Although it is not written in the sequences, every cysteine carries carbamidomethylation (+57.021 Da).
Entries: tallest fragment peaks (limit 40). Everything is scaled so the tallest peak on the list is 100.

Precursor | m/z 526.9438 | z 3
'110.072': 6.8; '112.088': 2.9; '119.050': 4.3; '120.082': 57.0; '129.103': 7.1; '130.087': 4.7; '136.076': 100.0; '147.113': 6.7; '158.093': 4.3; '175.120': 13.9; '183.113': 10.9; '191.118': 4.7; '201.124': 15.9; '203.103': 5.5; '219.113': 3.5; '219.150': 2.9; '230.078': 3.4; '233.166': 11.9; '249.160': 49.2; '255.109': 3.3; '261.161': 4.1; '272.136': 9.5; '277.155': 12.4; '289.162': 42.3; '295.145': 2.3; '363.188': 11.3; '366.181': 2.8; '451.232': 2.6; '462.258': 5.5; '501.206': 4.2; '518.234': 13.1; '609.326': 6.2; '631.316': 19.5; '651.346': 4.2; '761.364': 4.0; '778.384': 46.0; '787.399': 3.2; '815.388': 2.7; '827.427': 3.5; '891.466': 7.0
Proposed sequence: RLDETAEITVFER
Reliability: fairly confident
Modified residues: none | Formula: C68H111N19O24 | Theoretical neutral mass: 1577.8049 Da | Intensity explained: 17% | Cleavages seen: 4 of 12 | Order taken from the database: R1-E7, T9-V10, F11-E12
Identified fragments: 120.082 is immonium F, 175.120 is y1, 158.093 is y1-NH3, 651.346 is y5, 787.399 is a7, 112.088 is immonium R-NH3, 815.388 is b7, 451.232 is y3

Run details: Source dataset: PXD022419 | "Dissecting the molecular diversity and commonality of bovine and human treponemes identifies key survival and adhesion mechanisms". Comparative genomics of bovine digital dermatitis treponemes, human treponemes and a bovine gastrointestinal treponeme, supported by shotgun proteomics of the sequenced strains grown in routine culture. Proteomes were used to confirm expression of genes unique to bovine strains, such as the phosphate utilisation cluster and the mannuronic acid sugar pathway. The sample: material: cell pellet. Peptides were produced with trypsin as the protease. MS used: Q Exactive.